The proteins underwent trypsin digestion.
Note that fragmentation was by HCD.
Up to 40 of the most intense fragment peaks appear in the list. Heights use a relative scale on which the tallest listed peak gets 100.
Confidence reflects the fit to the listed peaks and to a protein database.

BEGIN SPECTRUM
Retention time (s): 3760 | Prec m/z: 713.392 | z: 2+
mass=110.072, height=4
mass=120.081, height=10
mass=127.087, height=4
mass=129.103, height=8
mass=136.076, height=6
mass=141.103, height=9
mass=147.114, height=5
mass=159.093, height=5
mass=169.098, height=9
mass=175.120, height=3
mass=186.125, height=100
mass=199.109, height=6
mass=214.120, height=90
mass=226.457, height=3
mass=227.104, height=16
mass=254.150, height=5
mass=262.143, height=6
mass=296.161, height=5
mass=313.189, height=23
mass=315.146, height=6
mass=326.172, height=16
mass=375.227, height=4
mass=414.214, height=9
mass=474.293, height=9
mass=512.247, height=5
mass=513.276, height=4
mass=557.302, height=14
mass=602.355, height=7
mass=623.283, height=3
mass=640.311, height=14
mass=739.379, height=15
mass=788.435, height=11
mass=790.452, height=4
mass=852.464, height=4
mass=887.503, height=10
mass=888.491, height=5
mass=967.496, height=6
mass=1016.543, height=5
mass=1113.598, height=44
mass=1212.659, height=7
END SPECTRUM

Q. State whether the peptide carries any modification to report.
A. None.

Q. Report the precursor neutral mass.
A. 1424.769 Da, i.e. (m/z − 1.00728) × 2.

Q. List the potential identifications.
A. NVVPEVWQVLDK
Certainty: almost certain, 99%
Lower-ranked matches: none in contention

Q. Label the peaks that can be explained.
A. 129.103 = y(1)-18; 147.114 = y(1); 159.093 = imm W; 186.125 = a(2); 199.109 = internal-PE-28; 214.120 = b(2); 227.104 = internal-PE; 262.143 = y(2); 296.161 = b(3)-17; 313.189 = b(3); 315.146 = internal-WQ; 326.172 = internal-VPE; 375.227 = y(3); 414.214 = internal-VWQ; 474.293 = y(4); 557.302 = y(9)^2+; 602.355 = y(5); 640.311 = internal-PEVWQ; 739.379 = internal-PEVWQV; 788.435 = y(6); 887.503 = y(7); 1016.543 = y(8); 1113.598 = y(9); 1212.659 = y(10)